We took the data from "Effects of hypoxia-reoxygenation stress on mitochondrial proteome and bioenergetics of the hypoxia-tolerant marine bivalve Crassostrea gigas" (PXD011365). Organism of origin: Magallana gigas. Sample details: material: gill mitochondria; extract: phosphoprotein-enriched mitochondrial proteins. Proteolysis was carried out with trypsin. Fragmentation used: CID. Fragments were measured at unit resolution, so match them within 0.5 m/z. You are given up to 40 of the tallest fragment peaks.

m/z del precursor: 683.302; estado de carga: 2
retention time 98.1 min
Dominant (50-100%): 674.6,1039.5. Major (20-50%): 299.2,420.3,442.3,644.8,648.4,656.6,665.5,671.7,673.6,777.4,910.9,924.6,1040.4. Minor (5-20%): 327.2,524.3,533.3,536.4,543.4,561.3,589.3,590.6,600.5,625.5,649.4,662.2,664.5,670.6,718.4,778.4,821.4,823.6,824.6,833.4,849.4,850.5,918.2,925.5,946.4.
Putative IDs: {"YYDFEDLGTSR": "99%"}
Monoisotopic mass: 1364.5885 Da | Intensity explained: 60% | Bonds covered: 6 of 10 | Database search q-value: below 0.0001 | Order not shown by the fragments: G8-R11
Assigned peaks: a2 299.2, b2 327.2, y4 420.3, b3 442.3, y5 533.3, a4 561.3, b4 589.3, y6 648.4, y6 isotope 649.4, prec-H2O++ 674.6, b5 718.4, y7 777.4, y7 isotope 778.4, b6 833.4, y8 924.6, y8 isotope 925.5, b7 946.4, y9 1039.5, y9 isotope 1040.4